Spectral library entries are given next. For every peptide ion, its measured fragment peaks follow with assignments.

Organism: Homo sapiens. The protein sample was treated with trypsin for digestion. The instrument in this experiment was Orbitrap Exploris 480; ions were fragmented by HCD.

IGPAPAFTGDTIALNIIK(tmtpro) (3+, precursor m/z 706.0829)
* 115.0864/3
* 120.0806/4 F immonium
* 141.1021/6 internal PA-CO
* 155.0812/2 internal GP
* 155.1177/2
* 157.1333/8 internal IA-CO
* 169.0969/7 internal PA
* 179.1694/2
* 183.1125/4
* 185.1282/5 internal IA
* 186.1235/2
* 187.1438/1
* 199.1800/2
* 200.1390/13 internal LN-CO
* 211.1074/2
* 226.1181/4 internal GPA
* 228.1338/16 internal LN
* 230.1699/6
* 233.1797/6
* 268.1650/6 b3
* 274.1030/2 internal TGD
* 277.2238/3
* 296.1964/4
* 299.1709/6 internal ALN
* 305.2139/37 cleaved tag
* 311.2073/7 a4
* 316.1650/4 internal PAF
* 323.2244/7
* 339.2021/9 b4
* 341.2180/2 internal LNI
* 377.2585/4
* 388.2873/3
* 394.2078/2
* 399.2025/2
* 417.2130/3 internal PAFT
* 420.2771/24
* 429.7024/2
* 434.2928/2 y1-NH3
* 436.2554/1 b5
* 450.3159/3
* 451.2979/1
* 451.3191/81 y1
* 461.3040/2
* 479.2972/1 a6
* 480.3172/2
* 506.2513/1
* 507.2922/3 b6
* 514.7556/3
* 532.3661/2
* 534.3450/18
* 541.2786/2
* 562.2931/2
* 563.3995/3
* 564.3707/2
* 564.4030/100 y2
* 571.2506/1
* 574.3816/3
* 589.2604/10 internal PAFTGD
* 606.4016/2
* 642.3251/2
* 648.4132/2
* 654.3597/6 b7
* 662.4270/2
* 672.2973/8
* 677.4871/15 y3
* 687.4709/2
* 688.4410/6
* 690.3077/5
* 737.3972/2 b8-H2O
* 755.4064/3 b8
* 757.3497/2
* 767.3730/2
* 774.5027/2 y4-NH3
* 775.3962/2
* 785.3809/4
* 791.5297/14 y4
* 802.4969/2
* 803.3914/4
* 814.3719/2
* 840.3889/2
* 856.4170/3
* 858.3964/2
* 874.4282/6
* 897.4104/1
* 904.6126/3 y5
* 915.4174/2
* 927.4550/6 b10
* 987.5132/2
* 992.4847/1
* 1000.5104/2 a11
* 1010.4926/19 b11-H2O
* 1028.5028/25 b11
* 1042.5289/2
* 1099.5432/2
* 1100.5454/2
* 1123.5785/3 b12-H2O
* 1141.5864/7 b12
* 1194.6086/3 b13-H2O
* 1212.6239/12 b13
* 1326.7096/2
How sure: 99%

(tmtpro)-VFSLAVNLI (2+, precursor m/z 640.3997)
* 111.4066/1
* 112.9762/1
* 113.7005/1
* 115.9257/1
* 120.0805/10 F immonium
* 136.0755/2
* 136.1316/1
* 143.1177/5 internal AV-CO
* 147.0758/1
* 147.3504/1
* 155.1176/2
* 159.0917/3
* 167.0814/1
* 169.0968/2
* 171.1127/5 internal AV
* 175.1184/1
* 178.2617/1
* 183.1124/5
* 197.1282/1
* 199.1799/1
* 200.1389/19 internal NL-CO
* 214.1181/10 internal VN
* 228.1336/7 internal NL
* 230.1699/2
* 233.1796/1
* 245.1855/7 y2
* 282.1803/3
* 285.1553/4 internal AVN
* 305.2138/9 cleaved tag
* 306.0751/1
* 310.6895/5
* 319.6946/3
* 321.2096/2
* 323.2247/4
* 324.1907/1
* 328.9539/1
* 334.2047/1
* 342.2011/2 y3-NH3
* 346.1960/1
* 355.1967/2
* 362.2389/3
* 367.2312/14
* 376.2365/5
* 376.2879/4 a1
* 389.0872/1
* 395.2647/5
* 396.7004/1
* 404.2819/22 b1
* 411.7549/9
* 413.7267/1
* 418.3008/1
* 433.9749/1
* 451.3187/4
* 489.3345/2
* 550.3507/1
* 551.3501/13 b2
* 574.8517/1
* 610.3873/2 a3
* 620.3714/29 b3-H2O
* 637.8976/1
* 638.3365/2
* 638.3818/53 b3
* 705.4596/2
* 723.4724/5 a4
* 733.4553/9 b4-H2O
* 751.4078/3
* 751.4656/61 b4
* 785.9963/1
* 794.5093/4 a5
* 821.5010/2
* 822.4490/2
* 822.5023/100 b5
* 921.5699/17 b6
* 1035.6136/8 b7
* 1161.9260/1
* 1300.9131/1
* 1304.2606/2
How sure: 99%

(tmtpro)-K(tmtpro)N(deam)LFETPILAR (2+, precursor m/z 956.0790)
* 110.0710/30
* 112.0866/4 R-NH3 immonium
* 115.0517/5
* 116.0704/5
* 117.7362/4
* 117.8477/5
* 120.0804/17 F immonium
* 136.0754/28
* 138.0547/33
* 155.0813/6
* 158.0923/6 y1-NH3
* 159.0914/5
* 168.0652/7
* 173.1492/5
* 175.1185/46 y1
* 179.1695/6
* 183.1126/4
* 183.1488/8
* 186.0757/5
* 204.0862/11
* 211.1438/8
* 230.1698/50
* 232.1765/8
* 233.1283/6
* 233.1797/19
* 246.1554/5 y2
* 283.1398/5
* 305.2138/36 cleaved tag
* 323.2243/53
* 359.2404/4 y3
* 376.2518/5
* 388.2874/16
* 389.1818/5
* 392.2466/5
* 404.2830/6
* 418.2977/8
* 426.7752/6
* 440.2816/7
* 451.3188/31
* 463.2834/4
* 465.7801/5
* 508.3424/5
* 564.4050/5
* 569.3755/14 y5
* 595.3743/5
* 600.3459/5
* 614.3833/6
* 626.3477/4
* 626.3988/5
* 670.4229/28 y6
* 671.8985/6 b6 2+
* 692.7141/4
* 706.4346/4
* 709.5233/4 a1
* 737.5151/23 b1
* 755.5246/10
* 759.5429/4
* 776.9674/4 b8 2+
* 777.4656/9
* 793.5235/12
* 794.0235/22
* 799.4669/4 y7
* 852.5409/42 b2
* 899.0905/9
* 928.5767/7
* 934.5656/8
* 938.5262/6
* 939.5090/10
* 946.5375/5 y8
* 947.5669/4 parent-NH3 2+
* 948.6321/6
* 1015.5984/5
* 1016.5978/5
* 1041.6664/7
* 1059.6173/91 y9
* 1060.6205/100 y9 isotope
* 1128.6410/7
* 1129.6377/11
* 1154.7411/10
* 1156.6356/5 y10-H2O
* 1157.6331/8
* 1171.7721/4
* 1174.6451/30 y10
* 1175.6466/38 y10 isotope
* 1241.7477/4
* 1242.7449/5
* 1430.9264/6
* 1431.9255/6
* 1612.8972/4
* 1681.9993/6
* 1682.9923/8
* 1711.0135/4
* 1734.0164/5
* 1737.0115/6
* 1738.0082/8
* 1740.0216/6
* 1750.0303/6
* 1751.0193/23
* 1754.0238/15
* 1755.0302/44
How sure: 99%

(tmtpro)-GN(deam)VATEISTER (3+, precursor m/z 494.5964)
* 110.0598/5
* 110.0710/49
* 110.4477/6
* 112.0756/10
* 112.0867/12 R-NH3 immonium
* 115.0865/14
* 116.0704/9
* 116.6905/5
* 120.0682/9
* 120.0805/40
* 120.5715/5
* 136.0715/7
* 136.0754/30
* 139.2868/6
* 140.0816/6
* 144.2753/5
* 155.0813/24
* 158.0921/19 y1-NH3
* 166.0978/6
* 172.4442/5
* 172.5522/6
* 175.1184/69 y1
* 183.1120/7
* 189.0871/7
* 203.1024/13
* 214.0246/5
* 226.1544/7
* 227.1023/7
* 230.1700/37
* 231.0973/18
* 232.1764/11
* 254.1492/11
* 266.3612/6
* 274.1877/6
* 277.2237/8
* 277.8068/5
* 289.1608/7
* 300.1198/6
* 304.1607/9 y2
* 305.2138/46 cleaved tag
* 308.1716/9
* 321.2083/29
* 323.2243/100
* 348.2201/11
* 348.2566/9
* 362.2350/15 b1
* 376.2505/8
* 379.2090/6
* 386.7444/10
* 399.6096/6
* 413.2007/6
* 414.7302/8
* 416.2316/9
* 418.2965/10
* 424.4053/6
* 440.2812/8
* 445.2735/33
* 451.3188/34
* 477.2621/82 b2
* 481.2992/16
* 484.3000/6
* 485.3170/9
* 492.2401/56 y4
* 521.2857/11
* 525.2948/6
* 548.3371/13 a3
* 569.8281/5
* 575.3279/6
* 576.3301/64 b3
* 605.3239/47 y5
* 646.4310/6
* 647.3680/37 b4
* 654.4280/21
* 662.3735/11
* 663.8773/7
* 716.3534/7 y6-H2O
* 730.4052/19 b5-H2O
* 732.4174/8
* 734.3658/25 y6
* 734.4189/9
* 812.5022/9
* 815.4455/7
* 817.4017/7 y7-H2O
* 826.5107/7
* 827.4576/12
* 830.4604/12
* 831.4647/23
* 834.5340/10
* 835.4138/22 y7
* 877.4571/6 b6
* 1042.0592/7
* 1382.9874/8
How sure: 99%

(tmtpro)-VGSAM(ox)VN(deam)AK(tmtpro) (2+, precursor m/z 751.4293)
* 110.0711/7
* 120.0806/11
* 124.0650/4
* 140.6846/3
* 141.1019/9
* 143.0813/11
* 147.9174/4
* 149.7582/4
* 155.0809/6
* 161.5210/4
* 171.0760/24
* 173.1490/4
* 175.1187/12
* 186.5656/4
* 201.1234/4
* 217.0998/4
* 230.1698/29
* 232.1760/7
* 233.1797/21
* 244.7271/4
* 268.1284/9
* 276.2155/7
* 286.1036/5
* 304.1617/4
* 305.2138/49 cleaved tag
* 305.7575/4
* 306.7479/4
* 323.2240/31
* 362.2354/19
* 365.5428/4
* 372.7879/5
* 376.2503/4
* 376.2869/25 a1
* 388.2874/10
* 404.2816/46 b1
* 415.6389/3
* 418.2970/5
* 433.2732/6
* 433.3072/7 a2
* 451.3189/47 y1
* 461.3030/30 b2
* 478.3304/5
* 489.7617/9
* 520.3413/5 a3
* 522.3560/82 y2
* 522.3875/7
* 535.1067/5
* 548.3354/12 b3
* 561.3661/5
* 579.3774/34
* 589.3612/21
* 591.3767/6 a4
* 619.3723/12 b4
* 629.3535/6
* 637.3821/46 y3
* 646.3834/58
* 694.4031/9
* 702.4100/12 b5-CH4SO
* 710.4243/6
* 719.4309/100 y4-NH3
* 736.4490/11 y4
* 742.4218/5 parent-H2O 2+
* 747.4660/12
* 766.4104/15 b5
* 786.4131/5
* 801.4749/19 b6-CH4SO
* 816.4527/5
* 819.4885/9 y5-CH4SO
* 830.4329/4
* 862.4907/12
* 865.4761/11 b6
* 883.4813/5 y5
* 913.5034/12
* 916.5045/36 b7-CH4SO
* 978.5157/6
* 980.5009/19 b7
* 987.5393/9 b8-CH4SO
* 1034.5808/18 y8-CH4SO
* 1081.5887/6
* 1098.5782/12 y8
* 1161.9712/7
* 1212.6407/6
* 1213.6500/7
* 1272.6229/4
* 1276.7128/11
* 1277.7203/30
* 1282.7412/22
* 1340.7131/6
* 1341.7162/13
* 1346.7382/9
* 1431.6890/5
How sure: 99%